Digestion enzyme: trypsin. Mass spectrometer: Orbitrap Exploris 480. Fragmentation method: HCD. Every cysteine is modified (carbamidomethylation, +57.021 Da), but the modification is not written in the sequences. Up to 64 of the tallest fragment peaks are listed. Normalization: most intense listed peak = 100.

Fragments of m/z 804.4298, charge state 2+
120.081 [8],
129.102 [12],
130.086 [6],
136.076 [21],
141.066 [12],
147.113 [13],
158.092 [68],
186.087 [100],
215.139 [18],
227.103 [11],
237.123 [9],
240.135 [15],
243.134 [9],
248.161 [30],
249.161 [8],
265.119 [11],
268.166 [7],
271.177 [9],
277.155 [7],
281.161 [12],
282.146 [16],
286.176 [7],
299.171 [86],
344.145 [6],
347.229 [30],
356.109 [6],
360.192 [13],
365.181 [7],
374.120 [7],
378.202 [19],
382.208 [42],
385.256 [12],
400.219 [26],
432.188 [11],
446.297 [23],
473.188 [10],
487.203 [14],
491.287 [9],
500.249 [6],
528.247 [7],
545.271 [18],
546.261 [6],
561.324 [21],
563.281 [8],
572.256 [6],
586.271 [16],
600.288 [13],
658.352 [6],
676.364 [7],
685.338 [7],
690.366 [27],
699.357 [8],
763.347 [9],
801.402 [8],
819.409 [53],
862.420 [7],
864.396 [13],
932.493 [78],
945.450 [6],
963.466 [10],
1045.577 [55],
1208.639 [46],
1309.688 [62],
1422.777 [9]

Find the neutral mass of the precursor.
Applying (m/z − 1.00728) × 2 yields 1606.845 Da.

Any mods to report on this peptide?
No reportable modification.

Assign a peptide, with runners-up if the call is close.
NALTYLLEEDVVTK
Probability: 99%

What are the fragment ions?
| m/z | ion |
|---|---|
| 129.102 | y1-H2O |
| 130.086 | y1-NH3 |
| 136.076 | Y immonium |
| 147.113 | y1 |
| 158.092 | a2 |
| 186.087 | b2 |
| 215.139 | int LT |
| 237.123 | int TY-CO |
| 243.134 | int LE |
| 248.161 | y2 |
| 249.161 | int YL-CO |
| 265.119 | int TY |
| 268.166 | int ALT-H2O |
| 271.177 | a3 |
| 277.155 | int YL |
| 281.161 | b3-H2O |
| 282.146 | b3-NH3 |
| 286.176 | int ALT |
| 299.171 | b3 |
| 344.145 | int EDV |
| 347.229 | y3 |
| 356.109 | int EED-H2O |
| 360.192 | int LTY-H2O |
| 374.120 | int EED |
| 378.202 | int LTY |
| 382.208 | b4-H2O |
| 400.219 | b4 |
| 446.297 | y4 |
| 473.188 | int EEDV |
| 487.203 | int LEED |
| 491.287 | int LTYL |
| 545.271 | b5-H2O |
| 546.261 | b5-NH3 |
| 561.324 | y5 |
| 563.281 | b5 |
| 658.352 | b6-H2O |
| 676.364 | b6 |
| 690.366 | y6 |
| 801.402 | y7-H2O |
| 819.409 | y7 |
| 932.493 | y8 |
| 1045.577 | y9 |
| 1208.639 | y10 |
| 1309.688 | y11 |
| 1422.777 | y12 |

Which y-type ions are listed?
y1, y2, y3, y4, y5, y6, y7, y8, y9, y10, y11 and y12.

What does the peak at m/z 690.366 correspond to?
The peak at m/z 690.366 belongs to y6, i.e. the last 6 residues (EDVVTK), charge 1+.